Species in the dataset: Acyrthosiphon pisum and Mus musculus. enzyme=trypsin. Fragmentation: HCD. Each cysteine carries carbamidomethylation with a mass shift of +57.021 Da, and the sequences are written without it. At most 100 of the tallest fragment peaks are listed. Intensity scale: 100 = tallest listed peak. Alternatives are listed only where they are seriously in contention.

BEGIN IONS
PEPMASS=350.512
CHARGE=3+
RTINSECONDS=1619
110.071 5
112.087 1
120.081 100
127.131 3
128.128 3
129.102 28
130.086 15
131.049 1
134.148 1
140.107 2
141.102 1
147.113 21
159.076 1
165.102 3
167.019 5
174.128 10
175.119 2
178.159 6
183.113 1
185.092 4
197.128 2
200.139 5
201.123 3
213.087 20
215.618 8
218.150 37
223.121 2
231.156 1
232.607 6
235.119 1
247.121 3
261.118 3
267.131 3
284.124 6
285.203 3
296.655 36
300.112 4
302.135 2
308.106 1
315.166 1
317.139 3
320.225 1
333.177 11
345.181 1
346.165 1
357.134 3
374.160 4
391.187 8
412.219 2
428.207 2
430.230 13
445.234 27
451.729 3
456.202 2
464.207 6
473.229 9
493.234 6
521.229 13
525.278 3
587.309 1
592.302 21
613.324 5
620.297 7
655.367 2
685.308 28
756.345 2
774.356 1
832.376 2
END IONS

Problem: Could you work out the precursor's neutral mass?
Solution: 1048.514 Da; that is (m/z − 1.00728) times 3.

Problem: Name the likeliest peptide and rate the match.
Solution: FCRGVPDAK (0.99)

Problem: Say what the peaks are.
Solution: {"imm. R-NH3": 112.087, "imm. F": 120.081, "y1-H2O+": 129.102, "y1-NH3+": 130.086, "y1+": 147.113, "PD-CO internal": 185.092, "VP internal": 197.128, "y2-H2O+": 200.139, "y2-NH3+": 201.123, "PD internal": 213.087, "y4++": 215.618, "y2+": 218.150, "b3++": 232.607, "b4++": 261.118, "PDA internal": 284.124, "b2+": 308.106, "y3-H2O+": 315.166, "CR internal": 317.139, "y3+": 333.177, "CRG internal": 374.160, "y4-H2O+": 412.219, "y4+": 430.230, "y8++": 451.729, "b3+": 464.207, "CRGV internal": 473.229, "a4+": 493.234, "b4+": 521.229, "a5+": 592.302, "b5+": 620.297, "b7+": 832.376}

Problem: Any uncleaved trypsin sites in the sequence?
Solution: The number of missed sites is 1: after R3.

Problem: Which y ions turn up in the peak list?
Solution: y1, y2, y3, y4 and y8.

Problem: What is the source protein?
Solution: Large ribosomal subunit protein uL16-like (Rpl10l, P86048, Mus musculus), residues 22 to 30 (shared; other genes: 1).

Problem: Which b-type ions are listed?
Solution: b2, b3, b4, b5 and b7.